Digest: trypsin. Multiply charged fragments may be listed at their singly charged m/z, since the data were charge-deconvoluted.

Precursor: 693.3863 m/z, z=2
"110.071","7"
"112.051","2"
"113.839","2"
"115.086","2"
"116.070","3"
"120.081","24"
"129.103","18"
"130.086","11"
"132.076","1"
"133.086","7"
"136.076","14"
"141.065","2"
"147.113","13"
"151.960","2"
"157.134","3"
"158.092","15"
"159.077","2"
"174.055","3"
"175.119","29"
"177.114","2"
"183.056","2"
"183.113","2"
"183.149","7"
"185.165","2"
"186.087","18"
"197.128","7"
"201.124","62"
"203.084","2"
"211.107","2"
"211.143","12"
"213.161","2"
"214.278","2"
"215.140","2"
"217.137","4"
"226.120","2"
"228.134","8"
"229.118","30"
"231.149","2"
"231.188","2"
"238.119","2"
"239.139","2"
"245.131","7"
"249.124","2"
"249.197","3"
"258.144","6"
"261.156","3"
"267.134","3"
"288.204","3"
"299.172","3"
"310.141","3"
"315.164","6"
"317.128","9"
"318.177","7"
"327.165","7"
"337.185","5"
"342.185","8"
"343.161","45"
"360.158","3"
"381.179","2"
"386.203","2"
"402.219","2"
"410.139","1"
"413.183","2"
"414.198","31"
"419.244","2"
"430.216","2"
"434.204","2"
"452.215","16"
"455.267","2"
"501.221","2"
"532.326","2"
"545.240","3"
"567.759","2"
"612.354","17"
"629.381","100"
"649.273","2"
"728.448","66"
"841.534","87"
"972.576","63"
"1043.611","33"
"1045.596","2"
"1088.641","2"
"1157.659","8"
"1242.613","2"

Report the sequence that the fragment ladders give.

The precursor at m/z 693.3863 with charge 2+ has a neutral mass of 1384.758 Da.

For the y series, read from the C-terminus and start from water plus a proton (19.018):
y1 175.119: +156.101 = R
y2 288.204: +113.085 = L/I
y3 419.244: +131.040 = M
y4 532.326: +113.082 = L/I
y5 629.381: +97.055 = P
y6 728.448: +99.067 = V
y7 841.534: +113.086 = L/I
y8 972.576: +131.042 = M
y9 1043.611: +71.035 = A
y10 1157.659: +114.048 = N
Interval from the last y ion to the full peptide (MH+): 228.11 = a mass that would fit D + L/I, or E + V, or M + P

In the b series, reading runs from the N-terminus and begins at a proton (1.007):
b2 229.118: +228.111 = a mass that would fit D + L/I, or E + V, or M + P
b3 343.161: +114.043 = N
b4 414.198: +71.037 = A
b5 545.240: +131.042 = M

What the steps support is [gap 228.111]NAMLVPLMLR; they leave the rest open. Each L may be isoleucine.

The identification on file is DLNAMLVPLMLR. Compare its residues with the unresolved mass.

228.111 Da is DL, whose residues add up to 228.111.
Calculated mass 1384.757 Da; observed 1384.758 Da.

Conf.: very strong, 99%
Peak identities: 629.381 (y_5), 841.534 (y_7), 728.448 (y_6), 972.576 (y_8), 201.124 (a_2), 343.161 (b_3), 1043.611 (y_9), 414.198 (b_4), 229.118 (b_2), 175.119 (y_1), 186.087 (internal-NA), 612.354 (y_5-NH3), 158.092 (y_1-NH3), 211.143 (internal-PL), 317.128 (internal-NAM), 228.134 (internal-LN), 1157.659 (y_10), 342.185 (internal-PLM), 245.131 (internal-ML), 183.149 (internal-PL-CO), 197.128 (internal-VP), 315.164 (a_3), 217.137 (internal-ML-CO), 299.172 (internal-LNA), 288.204 (y_2), 545.240 (b_5), 455.267 (internal-PLML), 402.219 (y_3-NH3), 185.165 (internal-LV-CO), 203.084 (internal-AM), 532.326 (y_4), 213.161 (internal-LV), 419.244 (y_3), 386.203 (a_4), 211.107 (b_2-H2O)